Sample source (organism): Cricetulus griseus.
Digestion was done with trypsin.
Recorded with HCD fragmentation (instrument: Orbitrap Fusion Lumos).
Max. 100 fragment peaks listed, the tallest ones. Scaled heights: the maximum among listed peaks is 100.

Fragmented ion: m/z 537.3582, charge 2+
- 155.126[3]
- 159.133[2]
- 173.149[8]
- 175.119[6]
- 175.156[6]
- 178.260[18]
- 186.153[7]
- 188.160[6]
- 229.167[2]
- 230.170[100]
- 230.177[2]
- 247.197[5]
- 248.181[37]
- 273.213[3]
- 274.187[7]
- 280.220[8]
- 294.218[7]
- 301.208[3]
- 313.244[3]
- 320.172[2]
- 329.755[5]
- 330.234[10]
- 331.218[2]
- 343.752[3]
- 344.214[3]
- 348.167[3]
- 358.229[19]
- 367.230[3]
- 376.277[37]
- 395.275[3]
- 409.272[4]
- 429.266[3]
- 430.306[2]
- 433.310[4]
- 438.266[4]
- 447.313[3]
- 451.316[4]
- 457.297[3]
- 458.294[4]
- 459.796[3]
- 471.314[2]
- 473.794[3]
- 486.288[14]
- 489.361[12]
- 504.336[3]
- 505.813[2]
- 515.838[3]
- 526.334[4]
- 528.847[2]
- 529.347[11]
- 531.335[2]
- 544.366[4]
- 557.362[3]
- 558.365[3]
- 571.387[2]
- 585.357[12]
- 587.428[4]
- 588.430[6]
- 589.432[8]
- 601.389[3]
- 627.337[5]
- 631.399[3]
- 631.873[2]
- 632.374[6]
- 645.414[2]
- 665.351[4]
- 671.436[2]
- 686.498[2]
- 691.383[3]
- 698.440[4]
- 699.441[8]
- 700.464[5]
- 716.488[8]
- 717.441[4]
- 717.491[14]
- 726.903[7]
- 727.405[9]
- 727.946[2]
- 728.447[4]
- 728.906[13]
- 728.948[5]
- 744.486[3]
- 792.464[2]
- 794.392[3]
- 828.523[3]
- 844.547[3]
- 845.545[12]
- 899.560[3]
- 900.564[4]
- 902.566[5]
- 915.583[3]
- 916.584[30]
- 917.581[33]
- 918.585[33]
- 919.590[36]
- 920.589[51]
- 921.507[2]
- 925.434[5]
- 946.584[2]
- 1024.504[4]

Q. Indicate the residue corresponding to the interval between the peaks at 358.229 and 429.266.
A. Peak-to-peak difference 71.037; matches alanine (A), residue mass 71.037.

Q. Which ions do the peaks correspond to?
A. {"230.170": "tag ion", "330.234": "a2", "358.229": "b2", "376.277": "y1", "429.266": "b3", "458.294": "a4", "486.288": "b4", "489.361": "y2", "528.847": "precursor-17^2", "557.362": "a5", "585.357": "b5", "588.430": "y3", "698.440": "b6", "716.488": "y5"}

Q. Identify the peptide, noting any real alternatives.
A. {"[TMT6plex]-GAAGVLK[TMT6plex]": "95%"}

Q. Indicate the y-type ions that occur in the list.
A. y1, y2, y3 and y5.

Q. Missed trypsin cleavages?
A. It has none.